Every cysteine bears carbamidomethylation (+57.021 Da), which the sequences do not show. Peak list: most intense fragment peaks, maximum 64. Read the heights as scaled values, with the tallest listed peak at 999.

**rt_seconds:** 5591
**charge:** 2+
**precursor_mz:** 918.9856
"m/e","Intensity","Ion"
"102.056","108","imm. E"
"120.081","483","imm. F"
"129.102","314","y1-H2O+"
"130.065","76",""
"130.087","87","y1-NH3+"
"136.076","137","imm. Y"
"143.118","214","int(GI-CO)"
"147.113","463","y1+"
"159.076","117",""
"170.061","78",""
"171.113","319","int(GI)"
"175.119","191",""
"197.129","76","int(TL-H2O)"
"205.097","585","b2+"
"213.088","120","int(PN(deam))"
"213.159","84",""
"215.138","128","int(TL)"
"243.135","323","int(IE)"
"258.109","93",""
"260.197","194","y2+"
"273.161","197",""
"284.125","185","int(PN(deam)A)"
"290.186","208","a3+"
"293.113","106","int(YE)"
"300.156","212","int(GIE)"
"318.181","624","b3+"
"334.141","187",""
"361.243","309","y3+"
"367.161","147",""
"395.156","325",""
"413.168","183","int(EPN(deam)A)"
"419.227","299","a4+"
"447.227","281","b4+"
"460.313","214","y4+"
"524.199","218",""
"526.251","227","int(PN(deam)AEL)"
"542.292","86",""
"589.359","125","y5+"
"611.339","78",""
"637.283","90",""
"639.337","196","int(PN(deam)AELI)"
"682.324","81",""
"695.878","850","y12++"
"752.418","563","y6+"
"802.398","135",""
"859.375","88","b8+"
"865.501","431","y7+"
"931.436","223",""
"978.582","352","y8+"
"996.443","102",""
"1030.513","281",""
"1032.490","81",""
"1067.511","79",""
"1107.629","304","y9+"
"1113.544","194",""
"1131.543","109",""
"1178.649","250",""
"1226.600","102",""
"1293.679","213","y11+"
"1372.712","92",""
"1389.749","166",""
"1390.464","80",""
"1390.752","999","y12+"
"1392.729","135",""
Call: FGIEPN(deam)AELIYEVTLK [0.99]
Modified residues: deamidation on N6
Precursor error: +0.5 ppm
Cleavages seen: 13 of 15
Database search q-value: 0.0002
Protein match: Peptidyl-prolyl cis-trans isomerase FKBP5 (FKBP5, Q13451)
Residues: 233-248
Species: Homo sapiens
Precursor neutral mass: 1835.957 Da
Stretches of unproven order: F1-G2, N6-A7

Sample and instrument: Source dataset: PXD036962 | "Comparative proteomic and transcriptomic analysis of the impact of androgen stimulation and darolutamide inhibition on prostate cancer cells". The sample was taken from Homo sapiens. Sample details: strain: VCaP; material: prostate cancer cell line. Proteins were digested with trypsin. Instrument = Q Exactive Plus; fragmentation = HCD.